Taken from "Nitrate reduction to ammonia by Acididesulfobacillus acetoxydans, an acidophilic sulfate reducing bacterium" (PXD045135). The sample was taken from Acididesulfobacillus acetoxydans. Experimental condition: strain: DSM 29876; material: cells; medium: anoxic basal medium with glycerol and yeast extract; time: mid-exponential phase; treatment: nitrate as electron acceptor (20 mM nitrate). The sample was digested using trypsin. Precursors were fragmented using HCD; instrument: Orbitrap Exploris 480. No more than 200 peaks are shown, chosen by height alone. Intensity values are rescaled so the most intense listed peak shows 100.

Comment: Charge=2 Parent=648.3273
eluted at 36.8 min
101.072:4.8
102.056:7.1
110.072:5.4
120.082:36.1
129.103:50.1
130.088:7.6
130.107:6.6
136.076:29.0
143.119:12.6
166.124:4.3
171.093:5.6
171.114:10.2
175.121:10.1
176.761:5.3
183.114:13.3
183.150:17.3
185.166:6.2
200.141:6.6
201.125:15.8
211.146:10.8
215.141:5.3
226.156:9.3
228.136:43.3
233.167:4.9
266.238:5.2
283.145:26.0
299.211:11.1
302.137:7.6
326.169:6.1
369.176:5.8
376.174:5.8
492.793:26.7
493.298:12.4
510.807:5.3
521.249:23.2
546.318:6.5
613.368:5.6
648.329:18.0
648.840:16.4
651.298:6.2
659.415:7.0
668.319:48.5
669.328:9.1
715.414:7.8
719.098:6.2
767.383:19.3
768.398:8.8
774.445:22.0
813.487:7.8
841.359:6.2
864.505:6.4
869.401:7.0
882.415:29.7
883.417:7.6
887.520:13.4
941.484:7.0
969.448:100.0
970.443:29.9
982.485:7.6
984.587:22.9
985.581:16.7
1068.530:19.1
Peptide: GGLVSDVFGAW[Dioxidation]R 0.85
Modified residues: dioxidation on W11; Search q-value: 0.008; Source protein: Protein FixC (DEACI_2543, A0A8S0VXG4); Species: Acididesulfobacillus acetoxydans; Precursor neutral mass: 1294.640 Da
Peak annotations:
mz,ion
120.082,immonium F
143.119,GL-CO internal
171.114,GL internal
175.121,y1
200.141,a3
228.136,b3
302.137,VSD internal
521.249,y4
648.329,prec^2
651.298,y5-NH3
668.319,y5
669.328,y5 M+1
767.383,y6
882.415,y7
883.417,y7 M+1
969.448,y8
970.443,y8 M+1